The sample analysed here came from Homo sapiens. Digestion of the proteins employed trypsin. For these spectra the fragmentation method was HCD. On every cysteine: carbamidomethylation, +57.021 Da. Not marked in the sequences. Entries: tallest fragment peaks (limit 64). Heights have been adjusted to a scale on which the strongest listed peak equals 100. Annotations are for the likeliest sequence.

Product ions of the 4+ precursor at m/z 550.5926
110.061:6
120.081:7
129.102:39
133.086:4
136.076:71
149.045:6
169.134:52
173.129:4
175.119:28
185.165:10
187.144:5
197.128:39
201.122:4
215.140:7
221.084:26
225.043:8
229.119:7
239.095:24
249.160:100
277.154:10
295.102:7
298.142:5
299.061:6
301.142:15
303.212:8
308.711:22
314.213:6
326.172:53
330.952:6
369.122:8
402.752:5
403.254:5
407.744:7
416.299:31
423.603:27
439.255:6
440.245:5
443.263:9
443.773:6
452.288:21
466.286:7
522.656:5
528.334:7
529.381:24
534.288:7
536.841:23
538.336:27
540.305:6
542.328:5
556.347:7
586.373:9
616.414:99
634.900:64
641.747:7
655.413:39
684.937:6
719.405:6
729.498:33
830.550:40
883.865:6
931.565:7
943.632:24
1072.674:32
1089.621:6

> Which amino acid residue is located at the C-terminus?
R, that is, arginine.

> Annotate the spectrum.
175.119 → y1
303.212 → y2
416.299 → y3
529.381 → y4
616.414 → y5
308.711 → y5^2
729.498 → y6
830.550 → y7
943.632 → y8
1072.674 → y9
536.841 → y9^2
586.373 → y10^2
634.900 → y11^2
423.603 → y11^3
641.747 → y17^3
277.154 → b2
534.288 → b4
719.405 → b6
931.565 → b8
466.286 → b8^2
528.334 → y9-NH3^2
407.744 → b7-H2O^2
249.160 → a2
169.134 → int(VP-CO)
173.129 → int(IS-CO)
187.144 → int(IT-CO)
197.128 → int(VP)
201.122 → int(IS)
215.140 → int(IT)
229.119 → int(VE)
326.172 → int(PVE)
439.255 → int(PVEI)
443.263 → int(KEGK)
540.305 → int(PVEIT)
136.076 → Imm-Y

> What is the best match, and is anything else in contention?
YIKEGKIVPVEITISLLKR - 99%